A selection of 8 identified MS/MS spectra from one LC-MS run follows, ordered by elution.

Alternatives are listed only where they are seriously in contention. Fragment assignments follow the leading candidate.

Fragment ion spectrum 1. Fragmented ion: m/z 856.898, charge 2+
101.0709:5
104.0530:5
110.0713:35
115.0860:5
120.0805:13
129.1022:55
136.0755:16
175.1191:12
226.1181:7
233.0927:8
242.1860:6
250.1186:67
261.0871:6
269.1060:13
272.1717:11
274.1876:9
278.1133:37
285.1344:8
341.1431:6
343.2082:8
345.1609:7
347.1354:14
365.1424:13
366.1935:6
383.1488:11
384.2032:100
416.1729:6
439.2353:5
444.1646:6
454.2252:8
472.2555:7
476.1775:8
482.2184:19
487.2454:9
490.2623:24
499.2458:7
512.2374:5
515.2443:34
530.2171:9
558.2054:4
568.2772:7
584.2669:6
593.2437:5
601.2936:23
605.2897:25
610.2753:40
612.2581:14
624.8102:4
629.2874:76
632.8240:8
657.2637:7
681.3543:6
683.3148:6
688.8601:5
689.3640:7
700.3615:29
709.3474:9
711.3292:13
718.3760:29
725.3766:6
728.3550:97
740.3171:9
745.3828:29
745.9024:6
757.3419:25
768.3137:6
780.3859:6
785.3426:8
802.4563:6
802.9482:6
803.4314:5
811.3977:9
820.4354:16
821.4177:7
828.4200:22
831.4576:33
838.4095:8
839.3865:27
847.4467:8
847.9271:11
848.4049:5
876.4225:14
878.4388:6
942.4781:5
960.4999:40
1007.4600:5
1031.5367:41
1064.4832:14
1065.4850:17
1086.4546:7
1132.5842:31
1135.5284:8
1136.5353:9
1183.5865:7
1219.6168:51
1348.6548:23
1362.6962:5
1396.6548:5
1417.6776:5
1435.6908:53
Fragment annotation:
  136.0755 immonium Y
  175.1191 y1
  250.1186 a2
  261.0871 b2-NH3
  274.1876 y2
  278.1133 b2
  347.1354 b3-H2O
  365.1424 b3
  472.2555 y4-H2O
  476.1775 b4-H2O
  490.2623 y4
  605.2897 y5
  700.3615 y6-H2O
  709.3474 y13-H2O 2+
  718.3760 y6
  831.4576 y7
  960.4999 y8
  1031.5367 y9
  1132.5842 y10
  1219.6168 y11
  1348.6548 y12
  1417.6776 y13-H2O
  1435.6908 y13
Peptide call: NYSESTAELIDSEVR
Certainty: probable, 90%
Formula: C71H113N19O30 | Calculated monoisotopic mass: 1711.7901 Da | Precursor neutral mass: 1711.781 Da
Likely co-fragmented peptide: KLPSGVTQEGHEIILPVKISGTPESPQDNSAGMFQEEAPR (5+), giving b2 242.1860, y2 272.1717, y3 343.2082, y5 601.2936, y7 876.4225, y8 1007.4600, y9 1064.4832

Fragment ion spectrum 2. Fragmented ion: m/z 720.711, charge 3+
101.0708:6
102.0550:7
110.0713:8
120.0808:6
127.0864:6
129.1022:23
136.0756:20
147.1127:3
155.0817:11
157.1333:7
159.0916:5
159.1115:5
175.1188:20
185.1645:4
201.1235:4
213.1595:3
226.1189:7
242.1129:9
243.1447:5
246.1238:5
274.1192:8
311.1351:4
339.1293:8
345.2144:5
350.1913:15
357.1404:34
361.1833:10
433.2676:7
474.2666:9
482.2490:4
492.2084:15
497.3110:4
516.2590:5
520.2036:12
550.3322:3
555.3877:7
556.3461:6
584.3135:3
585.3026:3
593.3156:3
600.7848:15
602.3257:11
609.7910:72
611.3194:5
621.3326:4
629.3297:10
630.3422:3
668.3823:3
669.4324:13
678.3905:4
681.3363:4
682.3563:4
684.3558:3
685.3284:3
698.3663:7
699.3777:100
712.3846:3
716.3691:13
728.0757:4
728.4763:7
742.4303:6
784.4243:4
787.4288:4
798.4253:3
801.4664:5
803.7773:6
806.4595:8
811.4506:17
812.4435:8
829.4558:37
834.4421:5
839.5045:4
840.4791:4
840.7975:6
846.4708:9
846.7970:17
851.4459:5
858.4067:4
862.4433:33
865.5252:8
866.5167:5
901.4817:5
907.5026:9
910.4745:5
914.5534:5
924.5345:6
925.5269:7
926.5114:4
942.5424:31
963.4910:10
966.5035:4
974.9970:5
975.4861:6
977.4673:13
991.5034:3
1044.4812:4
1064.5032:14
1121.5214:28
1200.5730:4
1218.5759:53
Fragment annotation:
  101.0708 immonium Q
  127.0864 PG-CO internal
  136.0756 immonium Y
  155.0817 PG internal
  159.0916 immonium W
  175.1188 y1
  201.1235 LS internal
  226.1189 PQ internal
  242.1129 PGS internal
  243.1447 NK internal
  246.1238 a2
  274.1192 b2
  350.1913 y6 2+
  357.1404 PGSD internal
  361.1833 y3
  474.2666 y4
  516.2590 b4
  520.2036 PGSDY internal
  584.3135 y5-H2O
  585.3026 y5-NH3
  600.7848 y11-H2O 2+
  602.3257 y5
  609.7910 y11 2+
  682.3563 y6-NH3
  698.3663 b6-H2O
  699.3777 y6
  716.3691 b6
  801.4664 a7
  811.4506 b7-H2O
  829.4558 b7
  862.4433 y7
  924.5345 b8-H2O
  942.5424 b8
  977.4673 y8
  1064.5032 y9
  1121.5214 y10
  1200.5730 y11-H2O
  1218.5759 y11
Peptide call: SWNKLSLIPGSDYPQIADR
Certainty: confident, 99%
Formula: C97H150N26O30 | Calculated monoisotopic mass: 2159.1011 Da | Precursor neutral mass: 2159.111 Da

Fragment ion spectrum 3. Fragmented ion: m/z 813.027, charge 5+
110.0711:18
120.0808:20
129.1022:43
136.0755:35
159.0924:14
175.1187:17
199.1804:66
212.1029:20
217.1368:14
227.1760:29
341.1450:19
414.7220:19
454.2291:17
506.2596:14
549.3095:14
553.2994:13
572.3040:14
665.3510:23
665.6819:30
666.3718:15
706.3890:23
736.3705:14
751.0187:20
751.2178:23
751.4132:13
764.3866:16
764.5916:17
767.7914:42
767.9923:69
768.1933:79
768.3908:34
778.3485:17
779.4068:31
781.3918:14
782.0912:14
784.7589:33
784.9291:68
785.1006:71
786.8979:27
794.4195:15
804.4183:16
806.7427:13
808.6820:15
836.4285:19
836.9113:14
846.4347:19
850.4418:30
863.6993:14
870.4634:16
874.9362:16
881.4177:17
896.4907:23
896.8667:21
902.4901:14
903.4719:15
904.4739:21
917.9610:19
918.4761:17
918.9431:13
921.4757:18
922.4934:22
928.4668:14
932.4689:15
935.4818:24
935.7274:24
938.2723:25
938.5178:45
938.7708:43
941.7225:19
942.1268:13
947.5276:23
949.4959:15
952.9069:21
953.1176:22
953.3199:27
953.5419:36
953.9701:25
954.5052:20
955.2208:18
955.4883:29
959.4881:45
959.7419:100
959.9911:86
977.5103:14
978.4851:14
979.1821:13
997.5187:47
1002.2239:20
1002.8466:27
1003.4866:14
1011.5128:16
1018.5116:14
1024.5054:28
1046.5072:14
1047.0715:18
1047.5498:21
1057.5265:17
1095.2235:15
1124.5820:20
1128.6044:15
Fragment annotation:
  110.0711 immonium H
  136.0755 immonium Y
  159.0924 immonium W
  175.1187 y1
  199.1804 a2
  227.1760 b2
  549.3095 b5-H2O
  572.3040 y10 2+
  736.3705 y13 2+
  767.7914 y34 5+
  767.9923 y34 5+ 13C
  768.1933 y34 5+ 13C2
  768.3908 y34 5+ 13C3
  786.8979 y14 2+
  836.4285 y15 2+
  870.4634 y7
  917.9610 y16 2+
  978.4851 y26 3+
  1046.5072 y18 2+
Peptide call: ILPNEIVLVHATQDKPNSWAYVTNVDTATHSINMLR
Certainty: probable, 90%
Formula: C180H286N50O55S | Calculated monoisotopic mass: 4060.0840 Da | Precursor neutral mass: 4060.099 Da

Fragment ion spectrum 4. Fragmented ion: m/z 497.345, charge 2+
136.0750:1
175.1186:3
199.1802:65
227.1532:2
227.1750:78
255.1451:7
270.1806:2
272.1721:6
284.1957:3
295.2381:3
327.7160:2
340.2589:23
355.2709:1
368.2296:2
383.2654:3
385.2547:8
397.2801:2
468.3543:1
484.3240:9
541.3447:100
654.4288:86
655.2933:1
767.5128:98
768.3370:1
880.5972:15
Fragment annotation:
  175.1186 y1
  199.1802 a2
  227.1750 b2
  255.1451 y2-NH3
  270.1806 LGV internal
  272.1721 y2
  284.1957 LLG internal
  327.7160 y6 2+
  340.2589 b3
  368.2296 y3-NH3
  383.2654 LLGV internal
  385.2547 y3
  397.2801 LLLG internal
  484.3240 y4
  541.3447 y5
  654.4288 y6
  767.5128 y7
  880.5972 y8
Peptide call: ILLLGVLPR
Certainty: confident, 99%
Formula: C48H88N12O10 | Calculated monoisotopic mass: 992.6746 Da | Precursor neutral mass: 992.675 Da

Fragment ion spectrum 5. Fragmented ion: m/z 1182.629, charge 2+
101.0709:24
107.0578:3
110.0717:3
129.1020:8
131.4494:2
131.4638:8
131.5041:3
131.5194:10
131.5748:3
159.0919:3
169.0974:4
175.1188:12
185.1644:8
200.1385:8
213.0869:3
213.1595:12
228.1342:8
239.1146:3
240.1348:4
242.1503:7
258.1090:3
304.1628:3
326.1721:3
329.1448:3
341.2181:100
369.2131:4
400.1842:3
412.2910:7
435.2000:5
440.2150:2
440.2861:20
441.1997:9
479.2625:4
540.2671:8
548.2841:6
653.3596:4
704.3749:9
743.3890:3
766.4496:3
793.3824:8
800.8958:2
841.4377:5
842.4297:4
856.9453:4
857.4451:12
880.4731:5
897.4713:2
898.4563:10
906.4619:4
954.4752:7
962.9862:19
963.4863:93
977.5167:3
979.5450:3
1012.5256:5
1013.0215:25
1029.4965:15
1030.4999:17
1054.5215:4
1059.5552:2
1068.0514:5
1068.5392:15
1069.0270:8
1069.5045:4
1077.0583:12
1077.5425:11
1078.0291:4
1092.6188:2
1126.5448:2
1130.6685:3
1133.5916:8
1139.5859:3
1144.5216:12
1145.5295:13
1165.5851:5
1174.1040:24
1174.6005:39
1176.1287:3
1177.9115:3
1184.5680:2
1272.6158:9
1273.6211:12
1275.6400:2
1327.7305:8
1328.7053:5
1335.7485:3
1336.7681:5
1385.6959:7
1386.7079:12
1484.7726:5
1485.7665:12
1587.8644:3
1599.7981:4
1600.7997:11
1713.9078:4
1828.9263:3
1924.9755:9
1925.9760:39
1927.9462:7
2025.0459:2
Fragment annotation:
  101.0709 immonium Q
  110.0717 immonium H
  175.1188 y1
  185.1644 a2
  213.1595 b2
  304.1628 y2
  326.1721 PDI internal
  341.2181 b3
  412.2910 a4
  435.2000 y3
  440.2150 QVPD internal
  440.2861 b4
  441.1997 PDID internal
  540.2671 PDIDV internal
  548.2841 y4
  704.3749 y6
  841.4377 y7
  856.9453 y15 2+
  880.4731 b8
  898.4563 y8
  954.4752 y17-NH3 2+
  962.9862 y17 2+
  979.5450 b9
  1012.5256 y18 2+
  1029.4965 y9
  1030.4999 y9 13C
  1092.6188 b10
  1144.5216 y10
  1145.5295 y10 13C
  1174.1040 parent-NH3 2+
  1174.6005 parent-NH3 2+ 13C
  1272.6158 y11
  1273.6211 y11 13C
  1335.7485 b12
  1385.6959 y12
  1484.7726 y13
  1599.7981 y14
  1924.9755 y17
Peptide call: VLQVPDIDVLKDMGHGVLMER
Certainty: confident, 99%
Formula: C103H174N28O31S2 | Calculated monoisotopic mass: 2363.2341 Da | Precursor neutral mass: 2363.243 Da

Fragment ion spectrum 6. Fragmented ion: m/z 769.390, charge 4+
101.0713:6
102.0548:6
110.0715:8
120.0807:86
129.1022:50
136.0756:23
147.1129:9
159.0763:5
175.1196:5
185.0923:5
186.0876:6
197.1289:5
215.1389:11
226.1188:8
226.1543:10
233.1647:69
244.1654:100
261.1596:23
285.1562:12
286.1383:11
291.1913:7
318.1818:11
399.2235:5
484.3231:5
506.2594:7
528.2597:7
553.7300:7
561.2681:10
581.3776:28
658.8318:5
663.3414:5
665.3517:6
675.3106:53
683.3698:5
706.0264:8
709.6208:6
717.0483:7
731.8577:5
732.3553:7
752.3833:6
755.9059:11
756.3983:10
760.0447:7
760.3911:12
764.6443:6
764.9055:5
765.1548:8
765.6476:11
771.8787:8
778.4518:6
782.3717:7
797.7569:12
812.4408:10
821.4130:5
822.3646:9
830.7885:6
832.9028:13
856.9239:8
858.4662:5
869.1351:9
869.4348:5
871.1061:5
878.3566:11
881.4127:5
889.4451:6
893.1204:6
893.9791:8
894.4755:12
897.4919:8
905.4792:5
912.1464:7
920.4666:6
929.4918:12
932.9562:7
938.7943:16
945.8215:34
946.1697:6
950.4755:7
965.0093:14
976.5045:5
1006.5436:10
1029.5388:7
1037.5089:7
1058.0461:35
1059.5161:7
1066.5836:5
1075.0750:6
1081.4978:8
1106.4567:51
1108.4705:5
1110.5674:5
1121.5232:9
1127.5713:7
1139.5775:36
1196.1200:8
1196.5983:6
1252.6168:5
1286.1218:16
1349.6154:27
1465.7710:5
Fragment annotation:
  101.0713 immonium Q
  102.0548 immonium E
  120.0807 immonium F
  129.1022 y1-H2O
  147.1129 y1
  226.1543 y2-H2O
  233.1647 a2
  244.1654 y2
  261.1596 b2
  318.1818 b3
  506.2594 y4
  528.2597 PMGGGK internal
  561.2681 y12 2+
  675.3106 y14 2+
  731.8577 y15 2+
  732.3553 y15 2+ 13C
  756.3983 b13 2+
  782.3717 y16 2+
  821.4130 b7
  822.3646 y8
  832.9028 y17 2+
  889.4451 y18 2+
  932.9562 y19 2+
  938.7943 y27 3+
  976.5045 y28 3+
  1121.5232 y12
  1127.5713 y22 2+
  1349.6154 y14
Peptide call: FLGFEQVFKNSLTTLPMGGGKGGSDFDPK
Certainty: confident, 99%
Formula: C140H212N34O42S | Calculated monoisotopic mass: 3073.5219 Da | Precursor neutral mass: 3073.531 Da

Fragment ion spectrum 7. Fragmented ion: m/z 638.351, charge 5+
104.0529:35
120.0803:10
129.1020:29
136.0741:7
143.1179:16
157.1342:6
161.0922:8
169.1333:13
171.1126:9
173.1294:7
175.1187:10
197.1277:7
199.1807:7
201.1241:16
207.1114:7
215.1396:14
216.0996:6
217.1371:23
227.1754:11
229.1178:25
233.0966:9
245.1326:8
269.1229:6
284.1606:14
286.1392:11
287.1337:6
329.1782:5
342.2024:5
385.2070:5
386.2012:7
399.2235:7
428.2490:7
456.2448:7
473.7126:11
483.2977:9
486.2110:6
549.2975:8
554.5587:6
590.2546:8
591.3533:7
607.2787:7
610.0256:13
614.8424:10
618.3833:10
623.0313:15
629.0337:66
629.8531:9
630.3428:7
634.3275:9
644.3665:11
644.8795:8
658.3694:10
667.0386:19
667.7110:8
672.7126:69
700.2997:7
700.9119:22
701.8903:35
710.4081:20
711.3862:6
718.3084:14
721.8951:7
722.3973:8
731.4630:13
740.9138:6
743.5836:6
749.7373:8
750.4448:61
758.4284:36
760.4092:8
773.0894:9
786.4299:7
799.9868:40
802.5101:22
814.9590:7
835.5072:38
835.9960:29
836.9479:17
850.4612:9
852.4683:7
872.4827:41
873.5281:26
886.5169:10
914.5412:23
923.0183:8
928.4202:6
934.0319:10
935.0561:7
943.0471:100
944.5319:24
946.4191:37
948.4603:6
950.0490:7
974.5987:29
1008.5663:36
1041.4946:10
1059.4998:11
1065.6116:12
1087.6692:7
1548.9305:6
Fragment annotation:
  104.0529 immonium M
  129.1020 y1-H2O
  143.1179 AV-CO internal
  171.1126 AV internal
  173.1294 IS-CO internal
  197.1277 TI-H2O internal
  199.1807 IL-CO internal
  201.1241 IS internal
  215.1396 TI internal
  216.0996 GGT internal
  217.1371 LM-CO internal
  227.1754 IL internal
  229.1178 ID internal
  233.0966 b2
  245.1326 LM internal
  287.1337 GGTA internal
  342.2024 LDI internal
  590.2546 b5
  610.0256 y16 3+
  629.0337 y17 3+
  644.3665 y10 2+
  672.7126 y18 3+
  700.2997 b6-H2O
  700.9119 y11 2+
  710.4081 y19 3+
  718.3084 b6
  750.4448 y12 2+
  786.4299 y21 3+
  799.9868 y13 2+
  835.5072 y14 2+
  914.5412 y16 2+
  928.4202 b8-H2O
  934.0319 y17-H2O 2+
  943.0471 y17 2+
  946.4191 b8
  1008.5663 y18 2+
  1041.4946 b9-H2O
  1059.4998 b9
Peptide call: MTIDEQLDILMGGTAVVISREELKERLK
Certainty: probable, 90%
Formula: C137H239N37O45S2 | Calculated monoisotopic mass: 3186.6992 Da | Precursor neutral mass: 3186.719 Da

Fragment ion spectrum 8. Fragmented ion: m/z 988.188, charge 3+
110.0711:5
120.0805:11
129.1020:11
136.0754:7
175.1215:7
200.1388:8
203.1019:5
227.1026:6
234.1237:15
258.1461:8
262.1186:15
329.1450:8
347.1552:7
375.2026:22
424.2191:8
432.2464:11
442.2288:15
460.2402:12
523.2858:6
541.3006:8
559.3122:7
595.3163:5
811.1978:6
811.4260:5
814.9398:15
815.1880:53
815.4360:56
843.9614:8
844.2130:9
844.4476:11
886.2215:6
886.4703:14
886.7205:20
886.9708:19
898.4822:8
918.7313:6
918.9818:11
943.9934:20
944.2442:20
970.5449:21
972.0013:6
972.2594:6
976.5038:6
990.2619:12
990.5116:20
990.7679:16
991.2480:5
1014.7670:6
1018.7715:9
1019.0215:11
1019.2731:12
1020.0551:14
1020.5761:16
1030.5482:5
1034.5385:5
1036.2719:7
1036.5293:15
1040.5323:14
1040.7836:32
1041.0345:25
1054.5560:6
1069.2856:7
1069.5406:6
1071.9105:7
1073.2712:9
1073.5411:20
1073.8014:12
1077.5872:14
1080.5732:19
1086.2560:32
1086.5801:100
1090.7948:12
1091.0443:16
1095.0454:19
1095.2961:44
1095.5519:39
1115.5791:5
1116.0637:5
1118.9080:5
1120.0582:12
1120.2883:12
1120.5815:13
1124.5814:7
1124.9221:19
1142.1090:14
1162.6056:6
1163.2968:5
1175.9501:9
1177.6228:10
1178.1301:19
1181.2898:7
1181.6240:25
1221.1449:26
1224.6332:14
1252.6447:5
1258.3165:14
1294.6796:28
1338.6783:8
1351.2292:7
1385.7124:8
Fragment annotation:
  120.0805 immonium F
  234.1237 a2
  262.1186 b2
  375.2026 b3
  814.9398 y15 2+
  970.5449 y18 2+
  1077.5872 y20 2+
  1142.1090 y21 2+
  1177.6228 y22 2+
  1178.1301 y22 2+ 13C
  1221.1449 y23 2+
  1294.6796 y24 2+
  1351.2292 y25 2+
Peptide call: NFLFSAEDVPTLATARVETLEEVAARL
Certainty: probable, 90%
Formula: C132H212N34O43 | Calculated monoisotopic mass: 2961.5448 Da | Precursor neutral mass: 2961.542 Da

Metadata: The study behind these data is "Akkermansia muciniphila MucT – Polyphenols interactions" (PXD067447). Organism of origin: Akkermansia muciniphila ATCC BAA-835. Recorded for this sample: strain: MucT (ATCC BAA-835); material: cells; medium: basal medium; treatment: vehicle control; time: 21 h. Digest: trypsin. Peptides were fragmented with HCD and the spectra were recorded on Orbitrap Exploris 480.